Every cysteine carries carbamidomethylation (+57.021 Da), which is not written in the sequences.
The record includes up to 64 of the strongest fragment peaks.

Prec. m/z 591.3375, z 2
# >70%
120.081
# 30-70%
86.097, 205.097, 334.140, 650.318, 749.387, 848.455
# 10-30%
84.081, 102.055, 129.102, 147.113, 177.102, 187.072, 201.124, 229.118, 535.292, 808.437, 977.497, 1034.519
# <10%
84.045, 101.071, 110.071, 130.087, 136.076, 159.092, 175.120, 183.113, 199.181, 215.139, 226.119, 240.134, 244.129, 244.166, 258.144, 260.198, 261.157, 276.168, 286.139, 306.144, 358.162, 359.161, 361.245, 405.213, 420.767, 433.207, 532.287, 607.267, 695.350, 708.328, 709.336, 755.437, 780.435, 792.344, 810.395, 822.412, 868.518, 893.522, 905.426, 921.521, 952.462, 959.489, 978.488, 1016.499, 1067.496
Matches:
1. FLRDYILNK	99%
Modifications: none
Elemental formula: C56H88N14O14
Error: +0.0 ppm
Bonds covered: 6 of 8
From protein: Protein KRI1 homolog (KRI1, Q8N9T8)
Position in protein: 239-247
Taxon: Homo sapiens
Observed mass: 1180.660 Da
Peak assignments: 147.113 [y1]; 244.166 [y4++]; 261.157 [b2]; 532.287 [b4]; 695.350 [b5]; 808.437 [b6]; 921.521 [b7]; 129.102 [y1-H2O]; 130.087 [y1-NH3]; 244.129 [y2-NH3]; 893.522 [a7]; 84.081 [imm(K-NH3)]; 86.097 [imm(L/I)]; 120.081 [imm(F)]; 136.076 [imm(Y)]

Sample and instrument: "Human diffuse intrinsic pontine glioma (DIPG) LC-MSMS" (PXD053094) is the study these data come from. Organism: Homo sapiens. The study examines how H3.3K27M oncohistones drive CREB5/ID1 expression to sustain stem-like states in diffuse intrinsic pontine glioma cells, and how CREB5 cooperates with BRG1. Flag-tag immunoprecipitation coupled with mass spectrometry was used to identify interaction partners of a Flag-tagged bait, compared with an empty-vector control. The sample: material: anti-Flag immunoprecipitate from whole-cell lysate; extract: Flag affinity pull-down, SDS-PAGE gel bands. Digested with trypsin. MS/MS on Q Exactive HF, fragmentation by HCD.